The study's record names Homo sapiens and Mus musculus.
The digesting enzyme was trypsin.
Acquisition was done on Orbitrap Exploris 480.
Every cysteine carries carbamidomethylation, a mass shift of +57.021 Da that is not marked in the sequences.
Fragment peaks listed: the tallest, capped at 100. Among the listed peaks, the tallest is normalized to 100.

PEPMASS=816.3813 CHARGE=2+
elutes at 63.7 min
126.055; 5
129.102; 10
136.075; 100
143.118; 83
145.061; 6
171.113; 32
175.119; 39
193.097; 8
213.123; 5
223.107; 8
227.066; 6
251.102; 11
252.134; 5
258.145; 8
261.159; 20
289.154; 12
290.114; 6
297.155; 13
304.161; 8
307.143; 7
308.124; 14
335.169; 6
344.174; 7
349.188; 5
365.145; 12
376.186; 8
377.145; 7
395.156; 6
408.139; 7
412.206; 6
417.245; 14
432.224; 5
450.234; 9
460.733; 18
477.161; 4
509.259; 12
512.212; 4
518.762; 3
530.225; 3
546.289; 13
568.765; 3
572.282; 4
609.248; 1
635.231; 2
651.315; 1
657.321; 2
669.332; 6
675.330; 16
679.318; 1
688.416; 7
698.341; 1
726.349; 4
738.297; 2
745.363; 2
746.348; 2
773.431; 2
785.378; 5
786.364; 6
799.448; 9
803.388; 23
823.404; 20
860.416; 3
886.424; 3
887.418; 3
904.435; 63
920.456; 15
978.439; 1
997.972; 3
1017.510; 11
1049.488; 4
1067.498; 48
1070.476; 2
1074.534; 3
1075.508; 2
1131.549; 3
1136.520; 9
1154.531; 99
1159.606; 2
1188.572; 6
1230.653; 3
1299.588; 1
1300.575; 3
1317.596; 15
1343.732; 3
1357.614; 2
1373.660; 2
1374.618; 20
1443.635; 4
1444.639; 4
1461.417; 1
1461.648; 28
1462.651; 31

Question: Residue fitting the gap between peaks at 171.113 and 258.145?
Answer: gap=87.032; residue=serine (S); residue mass=87.032

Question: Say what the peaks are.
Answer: 175.119 is y1 +R; 304.161 is y2 +E; 417.245 is y3 +L; 546.289 is y4 +E; 675.330 is y5 +E; 803.388 is y6 +Q; 904.435 is y7 +T; 1067.498 is y8 +Y; 1154.531 is y9 +S; 1317.596 is y10 +Y; 1374.618 is y11 +G; 1461.648 is y12 +S; 171.113 is b2 +GI; 258.145 is b3 +S; 657.321 is y5-H2O; 785.378 is y6-H2O; 786.364 is y6-NH3; 886.424 is y7-H2O; 1049.488 is y8-H2O; 1136.520 is y9-H2O; 568.765 is y9-H2O²⁺; 1299.588 is y10-H2O; 1300.575 is y10-NH3; 1443.635 is y12-H2O; 297.155 is b4-H2O; 143.118 is a2; 145.061 is SG internal; 223.107 is YS-CO internal; 251.102 is YS internal; 290.114 is SGY-H2O internal; 308.124 is SGY internal; 395.156 is SGYS internal; 136.075 is immonium Y; 1444.639 is y12-H2O+i; 1462.651 is y12+i

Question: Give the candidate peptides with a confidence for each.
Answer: GISGYSYTQEELER
Assignment confidence: firm

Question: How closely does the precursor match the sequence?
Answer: The m/z should be 816.3810 in theory, so the error is +0.3 ppm.

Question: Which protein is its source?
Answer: Intraflagellar transport protein 81 homolog (IFT81, Q8WYA0, Homo sapiens), residues 454 to 467; the same sequence is also encoded elsewhere (other genes: 1).

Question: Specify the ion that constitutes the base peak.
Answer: m/z 136.075 is labelled immonium Y, which refers to the immonium ion of tyrosine.